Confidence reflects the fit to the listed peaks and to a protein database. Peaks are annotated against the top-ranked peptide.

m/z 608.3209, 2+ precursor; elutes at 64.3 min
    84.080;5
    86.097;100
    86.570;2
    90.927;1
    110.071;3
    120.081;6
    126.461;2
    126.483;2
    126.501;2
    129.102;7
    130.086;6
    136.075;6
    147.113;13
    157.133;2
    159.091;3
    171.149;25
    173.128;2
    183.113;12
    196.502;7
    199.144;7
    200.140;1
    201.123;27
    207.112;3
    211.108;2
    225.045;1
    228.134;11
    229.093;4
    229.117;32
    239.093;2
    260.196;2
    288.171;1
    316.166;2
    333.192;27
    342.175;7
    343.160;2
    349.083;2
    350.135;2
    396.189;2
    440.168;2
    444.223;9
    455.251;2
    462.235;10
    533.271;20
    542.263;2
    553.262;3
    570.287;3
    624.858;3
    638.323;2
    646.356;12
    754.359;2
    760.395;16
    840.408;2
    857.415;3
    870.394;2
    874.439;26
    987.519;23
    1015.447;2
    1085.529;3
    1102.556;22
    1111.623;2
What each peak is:
* 84.080 = immonium K-NH3
* 86.097 = immonium L/I
* 129.102 = y_1-H2O
* 130.086 = y_1-NH3
* 147.113 = y_1
* 159.091 = immonium W
* 200.140 = int LN-CO
* 201.123 = a_2
* 211.108 = b_2-H2O
* 228.134 = int LN
* 229.093 = int NN
* 229.117 = b_2
* 316.166 = y_2-NH3
* 333.192 = y_2
* 342.175 = int LNN
* 343.160 = int DLN
* 444.223 = y_3-H2O
* 462.235 = y_3
* 533.271 = y_4
* 553.262 = b_5-NH3
* 570.287 = b_5
* 646.356 = y_5
* 760.395 = y_6
* 857.415 = y_7-NH3
* 874.439 = y_7
* 987.519 = y_8
* 1085.529 = y_9-NH3
* 1102.556 = y_9
Best candidate: IDLNNLAEWK
Reliability: 0.99
Mods: none
Monoisotopic mass: 1214.6295 Da
Matched intensity: 78%
Bonds covered: 9 of 9
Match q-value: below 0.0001
Measured neutral mass: 1214.627 Da
Order not fixed by the main ion series: none

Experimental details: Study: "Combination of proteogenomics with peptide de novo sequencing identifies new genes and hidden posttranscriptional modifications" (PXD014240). Organism of origin: Sordaria macrospora. Sample details: strain: R19027 (wild type); genotype: wild type; genome: PRJNA391581; material: mycelium; time: 7 days; medium: BMM liquid medium; method: trypsin digestion, pH 8. Enzymatic digestion was performed using trypsin.